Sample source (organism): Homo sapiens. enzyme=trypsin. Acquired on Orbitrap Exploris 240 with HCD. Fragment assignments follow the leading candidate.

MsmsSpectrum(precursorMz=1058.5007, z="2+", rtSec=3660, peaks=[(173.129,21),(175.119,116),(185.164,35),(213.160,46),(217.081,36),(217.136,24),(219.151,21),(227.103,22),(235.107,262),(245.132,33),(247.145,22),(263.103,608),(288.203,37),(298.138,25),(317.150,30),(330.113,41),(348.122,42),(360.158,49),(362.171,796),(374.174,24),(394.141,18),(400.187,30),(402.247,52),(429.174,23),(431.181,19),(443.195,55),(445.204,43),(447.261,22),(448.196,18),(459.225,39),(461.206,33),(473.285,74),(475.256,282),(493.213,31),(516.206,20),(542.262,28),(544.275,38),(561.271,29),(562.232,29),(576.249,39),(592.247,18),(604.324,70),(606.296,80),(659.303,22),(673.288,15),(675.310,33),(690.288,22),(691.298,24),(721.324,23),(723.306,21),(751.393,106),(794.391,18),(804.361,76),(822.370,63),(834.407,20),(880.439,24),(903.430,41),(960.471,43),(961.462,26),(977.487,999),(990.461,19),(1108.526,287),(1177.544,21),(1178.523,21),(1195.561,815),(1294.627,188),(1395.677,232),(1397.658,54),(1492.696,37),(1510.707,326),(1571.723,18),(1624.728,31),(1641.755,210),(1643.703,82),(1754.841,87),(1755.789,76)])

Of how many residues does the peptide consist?
It has 18 residues.

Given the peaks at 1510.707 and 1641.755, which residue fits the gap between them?
The gap amounts to 131.048; the matching residue is methionine (M) at residue mass 131.040.

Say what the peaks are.
  175.119 y1 +R
  288.203 y2 +L
  402.247 y3 +N
  473.285 y4 +A
  604.324 y5 +M
  751.393 y6 +F
  880.439 y7 +E
  977.487 y8 +P
  1108.526 y9 +M
  1195.561 y10 +S
  1294.627 y11 +V
  1395.677 y12 +T
  1510.707 y13 +D
  1641.755 y14 +M
  1754.841 y15 +L
  263.103 b2 +DF
  362.171 b3 +V
  475.256 b4 +L
  606.296 b5 +M
  721.324 b6 +D
  822.370 b7 +T
  1643.703 b14
  1177.544 y10-H2O
  1492.696 y13-H2O
  1624.728 y14-NH3
  804.361 b7-H2O
  903.430 b8-H2O
  990.461 b9-H2O
  235.107 a2
  447.261 a4
  185.164 int. VL-CO
  213.160 int. VL
  217.081 int. DT
  217.136 int. LM-CO
  219.151 int. FV-CO
  227.103 int. PE
  245.132 int. LM
  247.145 int. FV
  330.113 int. MDT-H2O
  348.122 int. MDT
  360.158 int. LMD
  374.174 int. PEF
  459.225 int. VLMD
  461.206 int. LMDT
  576.249 int. PEFMA
  690.288 int. PEFMAN

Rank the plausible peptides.
DFVLMDTVSMPEFMANLR
Confidence: 99%
Runners-up: n/a